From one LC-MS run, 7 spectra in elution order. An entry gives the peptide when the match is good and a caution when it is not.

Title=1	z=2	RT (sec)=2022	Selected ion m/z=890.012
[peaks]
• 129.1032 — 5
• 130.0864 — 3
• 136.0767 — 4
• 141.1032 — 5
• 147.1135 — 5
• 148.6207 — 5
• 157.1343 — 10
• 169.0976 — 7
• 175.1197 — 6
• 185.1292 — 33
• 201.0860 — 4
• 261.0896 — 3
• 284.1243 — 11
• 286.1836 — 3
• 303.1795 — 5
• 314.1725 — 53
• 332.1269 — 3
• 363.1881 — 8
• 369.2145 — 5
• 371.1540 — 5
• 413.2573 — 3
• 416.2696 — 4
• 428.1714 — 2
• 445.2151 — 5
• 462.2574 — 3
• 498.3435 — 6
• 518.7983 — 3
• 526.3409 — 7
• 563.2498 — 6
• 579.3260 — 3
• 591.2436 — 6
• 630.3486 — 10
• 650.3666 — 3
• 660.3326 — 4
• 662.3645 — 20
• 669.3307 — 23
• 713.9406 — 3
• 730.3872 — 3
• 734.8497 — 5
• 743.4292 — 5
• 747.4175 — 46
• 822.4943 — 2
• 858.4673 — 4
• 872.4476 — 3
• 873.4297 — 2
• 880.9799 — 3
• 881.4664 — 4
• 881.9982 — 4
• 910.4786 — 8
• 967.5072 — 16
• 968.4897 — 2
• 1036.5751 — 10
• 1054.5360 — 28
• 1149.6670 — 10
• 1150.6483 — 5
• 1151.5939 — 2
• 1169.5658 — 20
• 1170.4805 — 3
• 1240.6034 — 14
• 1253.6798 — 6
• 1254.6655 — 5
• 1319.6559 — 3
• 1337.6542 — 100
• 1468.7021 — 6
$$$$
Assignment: K(+14.02)GVNLPGAAVDLPAVSEK
Posterior probability: 0.25
Identified fragments: 129.1032 [y1-H2O], 130.0864 [y1-NH3], 147.1135 [y1], 363.1881 [y3], 413.2573 [b4], 462.2574 [y4], 498.3435 [a5], 518.7983 [b11^2], 526.3409 [b5], 630.3486 [y6], 650.3666 [b14-H2O^2], 743.4292 [y7], 822.4943 [b9], 858.4673 [y8], 1036.5751 [b11], 1149.6670 [b12], 1253.6798 [y13]

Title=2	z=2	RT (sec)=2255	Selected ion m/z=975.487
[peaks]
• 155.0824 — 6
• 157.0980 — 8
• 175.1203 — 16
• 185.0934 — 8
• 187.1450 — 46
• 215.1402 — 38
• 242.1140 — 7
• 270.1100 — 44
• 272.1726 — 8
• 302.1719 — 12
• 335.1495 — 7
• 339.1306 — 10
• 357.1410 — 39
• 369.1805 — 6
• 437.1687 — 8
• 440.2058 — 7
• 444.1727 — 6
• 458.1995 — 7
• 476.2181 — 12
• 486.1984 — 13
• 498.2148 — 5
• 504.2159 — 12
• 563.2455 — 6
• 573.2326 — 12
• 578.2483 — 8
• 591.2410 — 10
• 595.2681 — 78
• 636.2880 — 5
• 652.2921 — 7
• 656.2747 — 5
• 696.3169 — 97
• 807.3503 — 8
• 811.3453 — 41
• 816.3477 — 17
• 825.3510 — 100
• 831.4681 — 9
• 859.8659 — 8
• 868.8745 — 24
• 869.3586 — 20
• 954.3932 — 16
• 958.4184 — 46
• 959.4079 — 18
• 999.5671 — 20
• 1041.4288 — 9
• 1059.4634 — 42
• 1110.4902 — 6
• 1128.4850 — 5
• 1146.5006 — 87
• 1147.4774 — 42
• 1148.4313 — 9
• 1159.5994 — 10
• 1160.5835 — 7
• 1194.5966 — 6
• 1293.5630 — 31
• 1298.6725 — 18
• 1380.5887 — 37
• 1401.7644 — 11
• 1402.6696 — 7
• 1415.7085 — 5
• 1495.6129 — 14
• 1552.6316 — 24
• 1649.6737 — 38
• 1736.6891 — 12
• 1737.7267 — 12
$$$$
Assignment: YLEEGAQC(+57.02)PAPLSYVPR
Posterior probability: 0.60
Identified fragments: 175.1203 [y1], 272.1726 [y2], 831.4681 [y7], 999.5671 [y9], 1159.5994 [y10], 1415.7085 [y13]

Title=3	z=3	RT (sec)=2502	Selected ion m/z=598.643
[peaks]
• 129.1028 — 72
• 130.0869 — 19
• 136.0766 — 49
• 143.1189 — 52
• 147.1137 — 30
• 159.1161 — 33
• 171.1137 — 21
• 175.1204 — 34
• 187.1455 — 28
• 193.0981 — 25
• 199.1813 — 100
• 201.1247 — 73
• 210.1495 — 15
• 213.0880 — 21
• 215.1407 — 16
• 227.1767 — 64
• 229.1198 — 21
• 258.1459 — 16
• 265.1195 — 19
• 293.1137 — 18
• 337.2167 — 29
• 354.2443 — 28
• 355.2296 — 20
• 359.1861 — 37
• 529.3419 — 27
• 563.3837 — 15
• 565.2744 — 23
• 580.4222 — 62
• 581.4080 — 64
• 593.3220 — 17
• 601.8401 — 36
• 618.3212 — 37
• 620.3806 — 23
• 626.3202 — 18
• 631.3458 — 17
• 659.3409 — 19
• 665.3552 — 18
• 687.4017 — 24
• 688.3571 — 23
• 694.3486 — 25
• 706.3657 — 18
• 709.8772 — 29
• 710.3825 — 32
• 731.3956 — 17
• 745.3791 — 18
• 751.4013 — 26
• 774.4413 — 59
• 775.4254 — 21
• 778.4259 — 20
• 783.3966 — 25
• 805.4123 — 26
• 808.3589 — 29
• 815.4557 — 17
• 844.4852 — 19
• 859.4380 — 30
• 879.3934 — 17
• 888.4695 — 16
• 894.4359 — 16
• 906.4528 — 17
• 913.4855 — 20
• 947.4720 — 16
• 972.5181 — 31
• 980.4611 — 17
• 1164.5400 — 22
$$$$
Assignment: DLM(+15.99)TDLK(+14.02)SEISGDLAR
Posterior probability: 0.85
Modified residues: oxidation on M3 and methylation on K7 | Formula: C74H128N20O29S | Protein match: Annexin A6 (ANXA6, P08133)
Identified fragments: 175.1204 [y1], 201.1247 [a2], 229.1198 [b2], 593.3220 [y11-NH3^2], 601.8401 [y11^2], 618.3212 [y6], 659.3409 [y12^2], 709.8772 [y13^2], 710.3825 [y13^2 isotope], 731.3956 [y7], 751.4013 [y14-CH4SO^2], 783.3966 [y14^2], 947.4720 [y9]

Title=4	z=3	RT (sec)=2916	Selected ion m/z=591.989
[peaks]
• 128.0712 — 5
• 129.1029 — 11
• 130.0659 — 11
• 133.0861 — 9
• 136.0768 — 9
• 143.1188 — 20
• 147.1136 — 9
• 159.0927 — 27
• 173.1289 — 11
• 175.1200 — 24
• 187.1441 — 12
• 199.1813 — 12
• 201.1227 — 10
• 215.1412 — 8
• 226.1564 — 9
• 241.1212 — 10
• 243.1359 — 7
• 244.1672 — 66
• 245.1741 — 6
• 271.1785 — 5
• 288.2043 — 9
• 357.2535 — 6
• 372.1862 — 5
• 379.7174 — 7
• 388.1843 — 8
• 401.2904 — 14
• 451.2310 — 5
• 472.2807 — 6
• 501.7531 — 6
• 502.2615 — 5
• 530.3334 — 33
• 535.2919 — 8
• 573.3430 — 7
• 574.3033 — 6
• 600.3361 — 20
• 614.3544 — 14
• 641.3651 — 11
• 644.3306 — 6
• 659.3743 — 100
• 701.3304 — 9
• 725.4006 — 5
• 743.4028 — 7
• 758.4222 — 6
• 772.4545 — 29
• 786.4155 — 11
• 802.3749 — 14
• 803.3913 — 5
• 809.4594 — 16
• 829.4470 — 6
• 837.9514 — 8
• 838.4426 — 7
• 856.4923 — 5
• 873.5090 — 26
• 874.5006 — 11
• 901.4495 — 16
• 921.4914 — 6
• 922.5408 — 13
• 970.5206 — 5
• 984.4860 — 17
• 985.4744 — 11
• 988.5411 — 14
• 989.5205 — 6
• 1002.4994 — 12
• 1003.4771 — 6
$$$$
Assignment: VTK(+14.02)EQWDTIEELIR
Posterior probability: 0.60
Other possibilities: VTKE(+14.02)QWDTIEELIR (0.25)
Positional isomers that this scan does not fully resolve.
Protein match: 2,4-dienoyl-CoA reductase [(3E)-enoyl-CoA-producing], mitochondrial (DECR1, Q16698)
Identified fragments (first sequence): 159.0927 [W immonium], 173.1289 [a2], 175.1200 [y1], 187.1441 [TI-CO internal], 201.1227 [b2], 215.1412 [TI internal], 226.1564 [TK(+14.02)-H2O internal], 243.1359 [IE internal], 244.1672 [TK(+14.02) internal], 271.1785 [y2-NH3], 288.2043 [y2], 401.2904 [y3], 451.2310 [b7^2], 472.2807 [b4], 501.7531 [b8^2], 530.3334 [y4], 600.3361 [b5], 641.3651 [y5-H2O], 659.3743 [y5], 758.4222 [a6], 772.4545 [y6], 786.4155 [b6], 829.4470 [y13-NH3^2], 837.9514 [y13^2], 856.4923 [y7-NH3], 873.5090 [y7], 901.4495 [b7], 970.5206 [y8-H2O], 984.4860 [b8-H2O], 985.4744 [b8-NH3], 988.5411 [y8], 1002.4994 [b8]

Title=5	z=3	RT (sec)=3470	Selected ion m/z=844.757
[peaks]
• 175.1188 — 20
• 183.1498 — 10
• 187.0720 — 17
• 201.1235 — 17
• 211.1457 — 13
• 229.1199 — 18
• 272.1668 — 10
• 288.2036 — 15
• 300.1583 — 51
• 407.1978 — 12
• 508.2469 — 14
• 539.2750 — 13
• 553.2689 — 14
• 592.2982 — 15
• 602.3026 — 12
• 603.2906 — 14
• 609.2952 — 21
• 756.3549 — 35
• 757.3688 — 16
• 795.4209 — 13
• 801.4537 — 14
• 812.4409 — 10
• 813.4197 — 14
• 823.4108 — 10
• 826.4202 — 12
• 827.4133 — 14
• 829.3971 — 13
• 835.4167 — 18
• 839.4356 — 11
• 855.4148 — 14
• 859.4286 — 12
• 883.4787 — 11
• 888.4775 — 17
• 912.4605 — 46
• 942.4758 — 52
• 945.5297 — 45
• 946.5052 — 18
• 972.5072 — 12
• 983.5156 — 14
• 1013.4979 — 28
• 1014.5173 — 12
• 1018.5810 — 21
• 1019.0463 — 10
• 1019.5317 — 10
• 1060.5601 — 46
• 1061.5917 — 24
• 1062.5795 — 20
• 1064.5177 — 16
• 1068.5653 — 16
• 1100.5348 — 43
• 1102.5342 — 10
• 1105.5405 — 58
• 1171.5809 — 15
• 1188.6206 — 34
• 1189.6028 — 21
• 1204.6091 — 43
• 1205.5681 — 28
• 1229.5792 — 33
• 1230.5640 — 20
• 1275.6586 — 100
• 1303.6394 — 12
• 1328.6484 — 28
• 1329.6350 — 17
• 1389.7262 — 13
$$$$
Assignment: IK(+14.02)WGDAGAEYVVESTGVFTTMEK
Posterior probability: 0.60
Other possibilities: IKWGD(+14.02)AGAEYVVESTGVFTTMEK (0.20)
Positional isomers that this scan does not fully resolve.
Identified fragments (first sequence): 407.1978 [y3], 508.2469 [y4], 553.2689 [b10^2], 609.2952 [y5], 756.3549 [y6], 795.4209 [b8-H2O], 813.4197 [b8], 912.4605 [y8], 942.4758 [b9], 1013.4979 [y9], 1100.5348 [y10], 1105.5405 [b10], 1204.6091 [b11], 1229.5792 [y11], 1328.6484 [y12]

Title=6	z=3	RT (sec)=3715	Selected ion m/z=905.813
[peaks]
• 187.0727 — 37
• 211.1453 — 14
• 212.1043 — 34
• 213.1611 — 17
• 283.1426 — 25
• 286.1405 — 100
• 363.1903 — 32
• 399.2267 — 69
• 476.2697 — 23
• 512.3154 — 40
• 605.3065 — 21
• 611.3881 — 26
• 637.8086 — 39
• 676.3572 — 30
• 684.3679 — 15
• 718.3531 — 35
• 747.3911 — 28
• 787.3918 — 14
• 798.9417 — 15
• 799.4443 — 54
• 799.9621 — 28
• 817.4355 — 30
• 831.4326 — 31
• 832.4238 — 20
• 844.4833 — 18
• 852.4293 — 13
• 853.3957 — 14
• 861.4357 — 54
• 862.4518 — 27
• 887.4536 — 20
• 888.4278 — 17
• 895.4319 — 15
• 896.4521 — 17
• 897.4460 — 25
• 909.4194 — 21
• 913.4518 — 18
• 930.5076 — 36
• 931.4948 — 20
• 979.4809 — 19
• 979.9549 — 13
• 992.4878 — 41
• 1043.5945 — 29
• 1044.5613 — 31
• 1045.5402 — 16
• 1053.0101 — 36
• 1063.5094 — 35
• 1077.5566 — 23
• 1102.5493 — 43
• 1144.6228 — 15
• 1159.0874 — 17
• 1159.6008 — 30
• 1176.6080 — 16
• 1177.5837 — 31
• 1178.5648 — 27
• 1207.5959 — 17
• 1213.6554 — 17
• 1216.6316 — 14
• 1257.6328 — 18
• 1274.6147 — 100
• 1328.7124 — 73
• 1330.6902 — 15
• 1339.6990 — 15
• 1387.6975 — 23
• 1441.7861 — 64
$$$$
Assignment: DAVLLVFANK(+14.02)QDLPNAMNAAEITDK
Posterior probability: 0.65
Other possibilities: DAVLLVFANKQD(+14.02)LPNAMNAAEITDK (0.20)
Positional isomers that this scan does not fully resolve.
Identified fragments (first sequence): 187.0727 [b2], 211.1453 [LP internal], 212.1043 [PN internal], 213.1611 [VL internal], 283.1426 [PNA internal], 286.1405 [b3], 363.1903 [y3], 399.2267 [b4], 476.2697 [y4], 512.3154 [b5], 605.3065 [y5], 611.3881 [b6], 637.8086 [y12^2], 676.3572 [y6], 747.3911 [y7], 861.4357 [y8], 979.4809 [y18^2], 992.4878 [y9], 1053.0101 [y19^2], 1063.5094 [y10], 1102.5493 [y20^2], 1159.0874 [y21^2], 1274.6147 [y12], 1328.7124 [b12], 1387.6975 [y13], 1441.7861 [b13]

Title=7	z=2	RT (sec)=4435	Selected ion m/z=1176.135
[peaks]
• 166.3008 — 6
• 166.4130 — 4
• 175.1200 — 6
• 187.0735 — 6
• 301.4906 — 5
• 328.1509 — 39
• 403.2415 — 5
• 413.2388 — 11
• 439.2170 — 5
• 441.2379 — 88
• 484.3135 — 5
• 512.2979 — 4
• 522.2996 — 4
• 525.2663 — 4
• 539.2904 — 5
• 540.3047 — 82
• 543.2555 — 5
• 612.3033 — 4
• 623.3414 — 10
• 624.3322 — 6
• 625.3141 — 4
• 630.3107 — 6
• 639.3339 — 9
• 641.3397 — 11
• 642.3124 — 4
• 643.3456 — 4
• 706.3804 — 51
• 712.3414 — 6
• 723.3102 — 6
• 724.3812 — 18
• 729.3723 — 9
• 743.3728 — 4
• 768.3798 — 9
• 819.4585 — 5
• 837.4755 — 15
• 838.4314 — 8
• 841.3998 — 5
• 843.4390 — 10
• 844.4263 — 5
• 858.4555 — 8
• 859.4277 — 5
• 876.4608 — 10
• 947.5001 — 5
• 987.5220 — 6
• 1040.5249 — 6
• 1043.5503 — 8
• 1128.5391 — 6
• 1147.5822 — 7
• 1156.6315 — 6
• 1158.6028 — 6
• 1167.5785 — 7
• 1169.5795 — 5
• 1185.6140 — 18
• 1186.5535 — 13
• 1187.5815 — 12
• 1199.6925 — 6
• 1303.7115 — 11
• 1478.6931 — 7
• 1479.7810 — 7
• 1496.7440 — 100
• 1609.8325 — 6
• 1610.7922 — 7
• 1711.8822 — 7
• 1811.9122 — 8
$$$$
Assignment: (+27.99)-LGEIVTTIPTIGFNVETVEYK
Posterior probability: 0.90
Modified residues: formylation on the N-terminus | Formula: C108H171N23O35
Identified fragments: 328.1509 [b3], 413.2388 [a4], 439.2170 [y3], 441.2379 [b4], 522.2996 [b5-H2O], 540.3047 [b5], 623.3414 [b6-H2O], 639.3339 [y5], 641.3397 [b6], 724.3812 [b7-H2O], 768.3798 [y6], 837.4755 [b8-H2O], 947.5001 [y17-NH3^2], 1128.5391 [y9], 1167.5785 [y10-H2O], 1496.7440 [y13], 1609.8325 [y14], 1811.9122 [y16]

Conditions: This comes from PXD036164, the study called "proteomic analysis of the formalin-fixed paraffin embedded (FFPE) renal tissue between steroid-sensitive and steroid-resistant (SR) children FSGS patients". Species of origin: Homo sapiens. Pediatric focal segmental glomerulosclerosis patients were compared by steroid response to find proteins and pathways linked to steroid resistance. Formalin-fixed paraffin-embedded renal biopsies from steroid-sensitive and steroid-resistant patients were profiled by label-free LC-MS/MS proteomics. Proteolysis was carried out with trypsin. Spectra from Q Exactive HF, fragmentation method HCD.